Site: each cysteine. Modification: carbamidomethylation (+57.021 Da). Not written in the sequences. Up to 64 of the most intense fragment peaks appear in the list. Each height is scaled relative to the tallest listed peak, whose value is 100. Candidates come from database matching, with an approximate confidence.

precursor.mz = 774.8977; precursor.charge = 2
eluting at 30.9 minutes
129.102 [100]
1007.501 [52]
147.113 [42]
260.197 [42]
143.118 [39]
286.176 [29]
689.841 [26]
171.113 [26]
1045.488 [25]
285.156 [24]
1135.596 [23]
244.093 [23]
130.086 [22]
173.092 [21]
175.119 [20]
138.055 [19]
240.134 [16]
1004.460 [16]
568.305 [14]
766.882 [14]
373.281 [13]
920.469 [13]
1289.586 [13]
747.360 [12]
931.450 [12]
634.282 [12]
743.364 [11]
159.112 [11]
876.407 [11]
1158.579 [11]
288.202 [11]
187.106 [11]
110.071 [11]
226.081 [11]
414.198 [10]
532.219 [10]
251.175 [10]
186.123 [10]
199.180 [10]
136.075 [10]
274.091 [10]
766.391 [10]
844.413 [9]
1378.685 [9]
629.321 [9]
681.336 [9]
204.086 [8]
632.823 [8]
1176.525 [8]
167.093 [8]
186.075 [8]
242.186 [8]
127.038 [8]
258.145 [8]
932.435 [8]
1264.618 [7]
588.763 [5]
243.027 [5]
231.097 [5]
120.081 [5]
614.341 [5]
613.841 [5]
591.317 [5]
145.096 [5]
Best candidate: AVNEKSCNCLLLK (secure, 99%)
Formula: C64H113N19O21S2
Calculated monoisotopic mass: 1547.7800 Da
Error: +0.6 ppm
Explained intensity: 58%
Protein match: Alpha-enolase (ENO1, P06733)
Taxon: Homo sapiens
Measured neutral mass: 1547.781 Da
Fragment matches:
y_1-H2O 129.10
y_1-NH3 130.09
a_2 143.12
y_1 147.11
b_2 171.11
int. NE-H2O 226.08
int. EK-H2O 240.13
y_2-H2O 242.19
int. NE 244.09
int. EK 258.15
y_2 260.20
b_3 285.16
y_3 373.28
b_4 414.20
b_9 2+ 532.22
y_9 2+ 568.31
b_10 2+ 588.76
b_6 629.32
y_10 2+ 632.82
y_11-NH3 2+ 681.34
y_11 2+ 689.84
y_7 920.47
y_8 1007.50
y_9 1135.60
b_11 1289.59
y_11 1378.69

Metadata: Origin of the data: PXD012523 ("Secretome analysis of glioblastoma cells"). The sample was prepared from Homo sapiens. Digestion protease: trypsin. Note that the data were acquired on Q Exactive with HCD fragmentation.